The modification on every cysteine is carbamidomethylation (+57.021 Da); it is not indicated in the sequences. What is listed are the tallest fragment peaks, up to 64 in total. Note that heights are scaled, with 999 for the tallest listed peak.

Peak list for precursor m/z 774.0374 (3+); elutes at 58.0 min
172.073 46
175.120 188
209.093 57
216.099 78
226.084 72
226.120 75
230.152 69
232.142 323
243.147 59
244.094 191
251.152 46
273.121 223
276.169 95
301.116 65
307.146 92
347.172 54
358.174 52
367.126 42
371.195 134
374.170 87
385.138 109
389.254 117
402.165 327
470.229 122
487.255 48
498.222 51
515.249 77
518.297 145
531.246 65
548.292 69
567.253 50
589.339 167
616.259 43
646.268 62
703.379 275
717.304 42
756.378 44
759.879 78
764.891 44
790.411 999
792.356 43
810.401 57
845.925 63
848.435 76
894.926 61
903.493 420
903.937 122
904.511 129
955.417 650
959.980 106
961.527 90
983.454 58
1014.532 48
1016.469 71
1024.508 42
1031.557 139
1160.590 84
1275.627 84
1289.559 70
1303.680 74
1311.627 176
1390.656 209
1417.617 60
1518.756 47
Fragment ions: y1 175.120, y2 276.169, y3 389.254, y4 518.297, y5 589.339, y6 703.379, y7 790.411, y8 903.493, y9 1031.557, y10 1160.590, y11 1275.627, y12 1390.656, y13 1518.756, y13++ 759.879, y14++ 810.401, y15++ 845.925, y17++ 959.980, y18++ 1024.508, b3 273.121, b4 402.165, b5 515.249, b12 1289.559, b13 1417.617, y9-NH3 1014.532, y16-NH3++ 894.926, b4-NH3 385.138, b5-NH3 498.222, a4 374.170, a5 487.255, int. GN 172.073, int. NE-CO 216.099, int. NE-H2O 226.084, int. TK 230.152, int. NE 244.094, int. GNE 301.116, int. EQI 371.195
Leading candidate: TGNEIDATKDDEQISNAEITR
Estimated probability: 0.99
Modifications: none
Molecular formula: C93H154N28O41
Calculated monoisotopic mass: 2319.0826 Da
Mass error: +3.3 ppm
Bond coverage: 18 of 20
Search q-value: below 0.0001
Residues the ladder does not order: T1-N3

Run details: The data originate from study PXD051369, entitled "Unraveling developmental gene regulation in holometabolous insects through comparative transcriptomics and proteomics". The sample comes from Bombyx mori. Experimental condition: material: whole animal; time: egg, freshly laid (white); stage: egg. Digested with trypsin. Fragmentation: HCD; instrument: Orbitrap Exploris 480.